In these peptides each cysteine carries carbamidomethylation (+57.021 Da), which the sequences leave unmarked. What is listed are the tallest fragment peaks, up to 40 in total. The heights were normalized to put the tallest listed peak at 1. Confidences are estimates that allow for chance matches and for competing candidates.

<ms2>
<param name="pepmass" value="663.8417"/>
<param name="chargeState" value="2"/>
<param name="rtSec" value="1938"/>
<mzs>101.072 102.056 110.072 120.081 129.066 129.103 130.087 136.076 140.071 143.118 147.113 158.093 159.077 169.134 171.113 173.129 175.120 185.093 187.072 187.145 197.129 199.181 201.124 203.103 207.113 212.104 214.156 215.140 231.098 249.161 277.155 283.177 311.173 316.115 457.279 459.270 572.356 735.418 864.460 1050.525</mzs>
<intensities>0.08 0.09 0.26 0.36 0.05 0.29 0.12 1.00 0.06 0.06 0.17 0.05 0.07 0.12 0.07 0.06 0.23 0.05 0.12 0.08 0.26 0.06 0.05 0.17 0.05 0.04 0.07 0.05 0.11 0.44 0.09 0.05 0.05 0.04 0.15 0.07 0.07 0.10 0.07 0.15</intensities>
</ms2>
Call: YLGEEYINAVR
Assignment confidence: secure, 99%
Also possible: none
PTMs: none | Theoretical neutral mass: 1325.6616 Da | Mass error: +5.5 ppm | Matched intensity: 49% | Backbone bonds with an ion: 6 of 10 | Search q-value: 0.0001 | Source protein: Transferrin-like domain-containing protein (Tf, H0UWJ0) | Protein positions: 667-677 | Organism: Cavia porcellus | Neutral mass: 1325.669 Da
Annotated peaks: y1+ +R 175.120, y4+ +NAV 459.270, y5+ +I 572.356, y6+ +Y 735.418, y7+ +E 864.460, y9+ +GE 1050.525, b2+ +YL 277.155, y1-NH3+ 158.093, a2+ 249.161, internal LG-CO 143.118, internal GE-CO 159.077, internal LG 171.113, internal GE 187.072, internal GEE 316.115, E immonium 102.056, Y immonium 136.076

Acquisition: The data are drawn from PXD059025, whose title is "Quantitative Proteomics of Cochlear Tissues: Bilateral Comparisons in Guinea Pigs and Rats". Organisms in this study: Rattus norvegicus and Cavia porcellus. Conditions of this sample: run type: fraction series; material: cochlea (whole tissue); health: healthy; extract: SDS-PAGE in-gel trypsin digest; fraction: gel slice 4. Enzymatic digestion was performed using trypsin. Acquisition details: instrument Q Exactive, fragmentation HCD.